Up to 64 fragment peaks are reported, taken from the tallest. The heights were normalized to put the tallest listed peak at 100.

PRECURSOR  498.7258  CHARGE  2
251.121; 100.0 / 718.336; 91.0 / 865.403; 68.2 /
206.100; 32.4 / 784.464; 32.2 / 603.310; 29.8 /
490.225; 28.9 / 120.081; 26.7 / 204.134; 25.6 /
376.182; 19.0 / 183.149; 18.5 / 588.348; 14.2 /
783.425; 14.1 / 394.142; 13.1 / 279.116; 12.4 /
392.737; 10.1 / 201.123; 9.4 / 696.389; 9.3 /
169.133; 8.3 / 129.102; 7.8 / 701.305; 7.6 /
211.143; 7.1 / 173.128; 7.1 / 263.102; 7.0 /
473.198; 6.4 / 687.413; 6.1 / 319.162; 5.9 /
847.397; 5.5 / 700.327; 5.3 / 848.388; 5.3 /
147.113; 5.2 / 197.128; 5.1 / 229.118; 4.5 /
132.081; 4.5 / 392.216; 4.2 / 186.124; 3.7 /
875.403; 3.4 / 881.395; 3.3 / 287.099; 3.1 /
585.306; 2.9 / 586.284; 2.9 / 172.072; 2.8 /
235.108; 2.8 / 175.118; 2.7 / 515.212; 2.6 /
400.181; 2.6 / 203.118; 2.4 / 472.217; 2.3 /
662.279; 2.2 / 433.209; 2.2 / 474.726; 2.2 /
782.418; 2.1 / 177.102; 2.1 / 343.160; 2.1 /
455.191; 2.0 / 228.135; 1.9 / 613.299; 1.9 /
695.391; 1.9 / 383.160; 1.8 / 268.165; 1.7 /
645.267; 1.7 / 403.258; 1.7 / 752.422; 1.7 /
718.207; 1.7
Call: MFDLNGDGK
Match probability: 99%
Next best: none
Modifications: none
Monoisotopic mass: 995.4382 Da
Mass error: -1.2 ppm
Intensity explained: 70%
Bonds covered: 8 of 8
Measured neutral mass: 995.437 Da
Residues the ladder does not order: none
Fragment assignments: 147.113 (y_1) | 204.134 (y_2) | 319.162 (y_3) | 376.182 (y_4) | 490.225 (y_5) | 603.310 (y_6) | 718.336 (y_7) | 865.403 (y_8) | 433.209 (y_8^2+) | 279.116 (b_2) | 394.142 (b_3) | 129.102 (y_1-H2O) | 186.124 (y_2-H2O) | 472.217 (y_5-H2O) | 473.198 (y_5-NH3) | 586.284 (y_6-NH3) | 700.327 (y_7-H2O) | 701.305 (y_7-NH3) | 847.397 (y_8-H2O) | 251.121 (a_2) | 172.072 (internal NG) | 201.123 (internal DL-CO) | 228.135 (internal LN) | 229.118 (internal DL) | 235.108 (internal FD-CO) | 263.102 (internal FD) | 287.099 (internal NGD) | 343.160 (internal DLN) | 400.181 (internal DLNG) | 120.081 (Imm-F)

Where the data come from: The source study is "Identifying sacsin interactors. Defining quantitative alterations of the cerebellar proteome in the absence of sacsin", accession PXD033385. The study covers Homo sapiens and Mus musculus. Recorded for this sample: strain: C57BL/6; material: cerebellum; genotype: wild type; extract: whole tissue lysate (8 M urea); method: Orbitrap Exploris 480. The digesting enzyme was trypsin. Method used for fragmentation: HCD.